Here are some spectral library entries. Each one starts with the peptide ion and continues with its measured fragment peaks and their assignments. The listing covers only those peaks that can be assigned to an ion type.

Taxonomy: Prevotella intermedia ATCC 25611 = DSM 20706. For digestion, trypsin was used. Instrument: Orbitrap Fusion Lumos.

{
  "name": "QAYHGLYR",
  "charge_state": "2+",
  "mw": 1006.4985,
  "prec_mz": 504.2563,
  "mass": [86.096,101.071,110.071,136.075,158.092,172.108,175.119,182.092,200.102,323.177,338.183,404.710,440.226,451.266,483.200,495.251,495.746,508.288,540.220,645.347,652.323,808.410],
  "i": [4656,729,4353,3293,456,1420,2791,2151,1567,4565,529,1417,644,903,562,5371,10000,7993,456,4016,432,3467],
  "assignment": ["imm(L/I)","a1","imm(H)","imm(Y)","y1-17","a2","y1","b2-18","b2","y5^2","y2","y6^2","y7^2","y3","b4-17","prec-18^2","prec-17^2","y4","b5-17","y5","b6-18","y6"]
}
ID confidence: 99%

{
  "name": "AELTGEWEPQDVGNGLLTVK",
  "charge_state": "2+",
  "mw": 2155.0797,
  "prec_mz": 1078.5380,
  "mass": [147.112,159.091,173.092,187.071,201.087,215.139,226.118,246.181,288.119,314.171,316.129,341.145,347.229,373.150,401.203,415.218,440.214,460.313,470.188,472.240,474.198,573.287,583.273,601.283,611.278,620.848,621.349,630.418,744.461,769.350,787.361,801.482,898.394,900.550,916.404,1015.577,1222.678,1223.669,1240.687,1351.713,1352.718,1369.730,1370.732,1555.808,1556.812],
  "i": [648,1054,627,396,2399,1019,436,547,1279,1104,1101,1589,1316,503,471,739,950,1071,522,415,548,401,857,1112,475,610,631,1144,573,524,915,3162,553,1691,1410,1266,653,1183,10000,809,867,1472,1569,1039,1537],
  "assignment": ["y1","imm(W)","a2","GE internal","b2","LT internal","PQ internal","y2","TGE internal","b3","EW internal","PQD internal","y3","GEW internal","ELTG internal","b4","PQDV internal","y4","EPQD internal","b5","TGEW internal","a6","b6-18","b6","PQDVGN internal","y12^2","y12^2+i","y6","y7","b7-18","b7","y8","b8-18","y9","b8","y10","y12-18","y12-17","y12","y13-18","y13-18+i","y13","y13+i","y14","y14+i"]
}
ID confidence: 90%

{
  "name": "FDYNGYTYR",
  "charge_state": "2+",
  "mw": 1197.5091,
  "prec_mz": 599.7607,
  "mass": [120.080,136.075,175.118,235.107,263.102,278.113,338.181,426.165,439.230,602.293,659.314,756.331,773.357,919.395,936.420,1034.425,1051.446],
  "i": [10000,8960,2219,3459,3762,1273,1107,467,2347,1385,7539,1554,7041,2096,8115,1154,4685],
  "assignment": ["imm(F)","imm(Y)","y1","a2","b2","YN internal","y2","b3","y3","y4","y5","y6-17","y6","y7-17","y7","y8-17","y8"]
}
ID confidence: 99%

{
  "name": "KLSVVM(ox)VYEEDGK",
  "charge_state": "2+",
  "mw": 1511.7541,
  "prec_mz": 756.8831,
  "mass": [101.107,129.102,130.086,136.075,147.113,186.123,187.107,204.134,214.191,224.175,225.159,242.186,247.111,319.161,329.218,346.179,400.292,428.286,430.194,433.211,448.203,499.360,527.354,537.182,577.246,610.391,709.461,724.884,740.308,747.878,748.378,773.458,839.376,922.413,936.520,986.411,1021.481,1065.564,1085.479,1120.549,1184.547,1194.606,1207.581,1245.635,1253.571,1271.579,1309.632,1320.663,1384.661],
  "i": [685,10000,657,573,1000,679,576,4277,499,787,519,1675,525,2338,828,620,1006,1151,708,493,1602,1191,983,444,1567,532,496,4216,3386,836,1111,1028,1882,3079,534,2382,3076,519,2500,1063,969,530,4382,643,547,4180,1201,1527,1610],
  "assignment": ["a1","y1-18","y1-17","imm(Y)","y1","y2-18","y2-17","y2","a2","b2-18","b2-17","b2","VM(ox) internal","y3","b3","VVM(ox) internal","a4","b4","y4-18","SVVM(ox) internal","y4","a5","b5","YEED internal","y5","b6-64","b7-64","prec-64^2","y6","prec-18^2","prec-18^2+i","b7","y7","y8-64","b8","y8","y9-64","b9","y9","y10-64","y10","b10","y11-64","b11-64","y11-18","y11","b11","y12-64","y12"]
}
ID confidence: 99%

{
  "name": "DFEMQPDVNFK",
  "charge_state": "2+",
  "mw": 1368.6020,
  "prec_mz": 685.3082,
  "mass": [101.071,102.055,120.080,129.102,147.113,235.108,263.103,294.181,392.146,408.224,426.199,507.293,523.185,702.347,719.373,829.421,830.405,978.475,1107.508],
  "i": [991,808,2495,3462,1731,8827,5880,1117,4719,1869,1158,1734,724,686,10000,906,3265,2292,826],
  "assignment": ["imm(Q)","imm(E)","imm(F)","y1-18","y1","a2","b2","y2","b3","y3","PDVN internal","y4","b4","y6-17","y6","y7-18","y7-17","y8","y9"]
}
ID confidence: 99%

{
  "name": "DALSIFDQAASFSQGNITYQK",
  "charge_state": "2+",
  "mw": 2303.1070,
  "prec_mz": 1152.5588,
  "mass": [120.080,129.102,147.112,159.076,173.128,187.071,201.123,244.093,257.160,258.145,272.160,275.171,292.129,300.155,315.129,369.177,376.187,386.166,387.187,391.161,393.176,438.235,462.198,463.217,482.261,539.282,647.335,652.366,766.409,806.399,823.430,934.464,943.451,951.487,961.459,1021.492,1038.520,1185.586,1255.596,1272.619,1325.647,1326.636,1343.657,1397.666,1414.696,1525.729,1526.729,1542.749,1657.779,1787.819,1804.843],
  "i": [644,499,485,546,671,2063,1345,394,1198,1427,724,1816,632,2871,451,10000,459,448,2913,1146,532,2325,903,664,3220,5415,463,1694,875,429,3628,1102,567,1191,1027,468,4346,2612,557,5151,385,522,4902,442,2817,843,933,824,1490,450,1433],
  "assignment": ["imm(F)","y1-18","y1","a2","LS-28 internal","b2","LS internal","DQ internal","y2-18","y2-17","a3","y2","YQ internal","b3","DQA internal","b4-18","IFD internal","DQAA internal","b4","FDQ internal","TYQ internal","y3","FDQA internal","SIFD internal","b5-18","y4","b6","y5","y6","y7-17","y7","y8-17","b9-18","y8","b9","y9-17","y9","y10","y11-17","y11","y12-18","y12-17","y12","y13-17","y13","y14-17","y14-17+i","y14","y15","y16-17","y16"]
}
ID confidence: 99%